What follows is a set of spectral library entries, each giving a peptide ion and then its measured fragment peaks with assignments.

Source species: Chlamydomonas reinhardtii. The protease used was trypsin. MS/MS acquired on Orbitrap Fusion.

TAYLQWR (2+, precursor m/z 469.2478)
BEGIN PEAKS
picco 765.405 int. 100 y5
picco 136.076 int. 52 imm(Y)
picco 145.097 int. 48 a2
picco 602.341 int. 47 y4
picco 489.257 int. 41 y3
picco 354.238 int. 36
picco 249.160 int. 31 internal YL-CO
picco 452.311 int. 25
picco 337.212 int. 25
picco 173.092 int. 22 b2
picco 660.404 int. 21
picco 226.144 int. 20
picco 336.155 int. 19 b3
picco 547.319 int. 17
picco 210.149 int. 15
picco 451.328 int. 15
picco 277.155 int. 15 internal YL
picco 325.248 int. 14
picco 836.439 int. 14 y6
picco 342.275 int. 13
picco 361.198 int. 12 y2
picco 244.202 int. 12
picco 150.784 int. 10
picco 175.119 int. 10 y1
picco 383.205 int. 9 y5++
picco 615.624 int. 7
picco 442.185 int. 7
picco 336.228 int. 7
picco 150.787 int. 7
picco 227.175 int. 7
picco 380.372 int. 7
picco 712.238 int. 7
picco 700.530 int. 6
picco 742.575 int. 6
picco 305.847 int. 6
picco 281.521 int. 6
picco 582.133 int. 6
picco 436.517 int. 6
picco 269.514 int. 6
picco 665.041 int. 6
picco 322.741 int. 6
picco 302.240 int. 6
picco 299.560 int. 6
picco 481.996 int. 6
picco 204.096 int. 6
picco 194.668 int. 6
picco 207.113 int. 6
picco 274.457 int. 6
picco 344.887 int. 6
picco 826.641 int. 6
picco 547.343 int. 6
picco 207.293 int. 6
picco 826.455 int. 6
picco 427.697 int. 6
picco 679.013 int. 6
picco 541.151 int. 6
picco 656.587 int. 6
picco 414.442 int. 6
picco 446.271 int. 6
picco 869.163 int. 6
picco 245.466 int. 6
picco 345.284 int. 6
picco 369.016 int. 6
picco 413.115 int. 6
END PEAKS
Chance of being right: 99%